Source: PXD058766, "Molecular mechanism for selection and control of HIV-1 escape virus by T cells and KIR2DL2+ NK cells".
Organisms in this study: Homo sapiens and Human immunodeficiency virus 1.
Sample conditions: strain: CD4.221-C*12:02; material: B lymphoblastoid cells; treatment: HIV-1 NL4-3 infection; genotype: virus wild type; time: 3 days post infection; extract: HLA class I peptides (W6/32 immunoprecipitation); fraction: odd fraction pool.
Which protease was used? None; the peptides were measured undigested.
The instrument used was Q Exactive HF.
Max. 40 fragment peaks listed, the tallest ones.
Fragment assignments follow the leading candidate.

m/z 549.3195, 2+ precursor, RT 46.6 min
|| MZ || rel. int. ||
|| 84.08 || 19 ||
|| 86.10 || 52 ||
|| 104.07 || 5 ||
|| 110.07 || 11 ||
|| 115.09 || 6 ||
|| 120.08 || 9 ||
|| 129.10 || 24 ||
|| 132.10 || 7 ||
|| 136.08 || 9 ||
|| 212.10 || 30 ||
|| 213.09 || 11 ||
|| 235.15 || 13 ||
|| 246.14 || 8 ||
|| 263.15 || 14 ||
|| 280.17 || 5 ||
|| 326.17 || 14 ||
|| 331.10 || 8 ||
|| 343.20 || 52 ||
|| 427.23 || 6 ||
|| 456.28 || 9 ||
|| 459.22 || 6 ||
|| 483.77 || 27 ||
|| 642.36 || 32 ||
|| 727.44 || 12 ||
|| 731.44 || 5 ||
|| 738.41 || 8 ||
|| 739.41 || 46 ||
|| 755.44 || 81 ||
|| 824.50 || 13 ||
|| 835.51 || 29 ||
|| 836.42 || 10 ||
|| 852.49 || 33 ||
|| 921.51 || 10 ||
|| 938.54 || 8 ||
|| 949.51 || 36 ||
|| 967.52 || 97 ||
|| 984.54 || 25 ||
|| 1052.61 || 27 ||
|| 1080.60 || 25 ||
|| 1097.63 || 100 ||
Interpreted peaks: 84.08: immonium K-NH3 | 86.10: immonium L/I | 132.10: y1 | 246.14: y2 | 326.17: y3-NH3 | 343.20: y3 | 456.28: y4 | 483.77: b8++ | 642.36: b5 | 727.44: a6 | 738.41: b6-NH3 | 755.44: b6 | 824.50: a7 | 852.49: b7 | 949.51: b8-NH3 | 1097.63: precursor
Interpretation: KIREDLPNL (prob. 98%)
PTMs: none
Formula: C48H84N14O15
Theoretical neutral mass: 1096.6241 Da
Share of listed intensity explained: 53%
Bonds covered: 4 of 8
Source protein: Vacuolar protein sorting-associated protein 35 (VPS35, Q96QK1)
Position in protein: 749-757
Order not shown by the fragments: K1-D5